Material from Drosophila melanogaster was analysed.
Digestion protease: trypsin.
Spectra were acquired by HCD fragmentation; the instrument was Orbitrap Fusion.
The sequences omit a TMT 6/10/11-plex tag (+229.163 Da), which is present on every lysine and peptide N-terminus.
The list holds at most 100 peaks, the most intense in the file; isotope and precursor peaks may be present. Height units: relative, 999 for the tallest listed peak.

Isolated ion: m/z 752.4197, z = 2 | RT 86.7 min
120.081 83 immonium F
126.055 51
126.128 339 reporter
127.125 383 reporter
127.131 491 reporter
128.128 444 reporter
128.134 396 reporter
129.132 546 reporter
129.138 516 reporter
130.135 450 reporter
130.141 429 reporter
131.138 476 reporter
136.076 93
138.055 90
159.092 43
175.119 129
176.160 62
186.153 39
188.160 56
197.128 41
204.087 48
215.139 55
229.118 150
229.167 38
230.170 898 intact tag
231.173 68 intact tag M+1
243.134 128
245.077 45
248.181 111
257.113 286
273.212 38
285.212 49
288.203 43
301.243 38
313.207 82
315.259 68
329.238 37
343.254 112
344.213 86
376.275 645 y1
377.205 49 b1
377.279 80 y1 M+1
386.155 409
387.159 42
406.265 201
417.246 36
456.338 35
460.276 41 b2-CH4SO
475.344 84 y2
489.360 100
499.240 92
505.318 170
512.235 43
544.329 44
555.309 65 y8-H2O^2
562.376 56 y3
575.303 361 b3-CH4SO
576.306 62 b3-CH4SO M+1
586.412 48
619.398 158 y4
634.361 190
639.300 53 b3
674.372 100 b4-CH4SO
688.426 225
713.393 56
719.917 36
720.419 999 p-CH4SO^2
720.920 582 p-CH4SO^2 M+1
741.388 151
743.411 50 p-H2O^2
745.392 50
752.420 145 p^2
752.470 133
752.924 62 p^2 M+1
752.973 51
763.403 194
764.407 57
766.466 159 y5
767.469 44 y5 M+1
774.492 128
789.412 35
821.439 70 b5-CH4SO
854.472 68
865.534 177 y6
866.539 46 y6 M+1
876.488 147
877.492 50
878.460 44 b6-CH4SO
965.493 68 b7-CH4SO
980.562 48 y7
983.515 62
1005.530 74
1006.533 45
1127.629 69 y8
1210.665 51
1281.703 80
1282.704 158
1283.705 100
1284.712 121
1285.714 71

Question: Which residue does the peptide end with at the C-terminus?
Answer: Lysine, K.

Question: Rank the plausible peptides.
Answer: M[Oxidation]FDVFGSVK [0.99]

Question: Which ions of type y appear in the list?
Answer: y1, y2, y3, y4, y5, y6, y7 and y8.

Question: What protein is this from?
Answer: Innexin inx2 (Inx2, Q9V427), residues 1 to 9.

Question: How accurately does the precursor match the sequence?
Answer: theoretical_mz=752.4177; error=+2.6 ppm.

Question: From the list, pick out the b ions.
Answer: b1 and b3.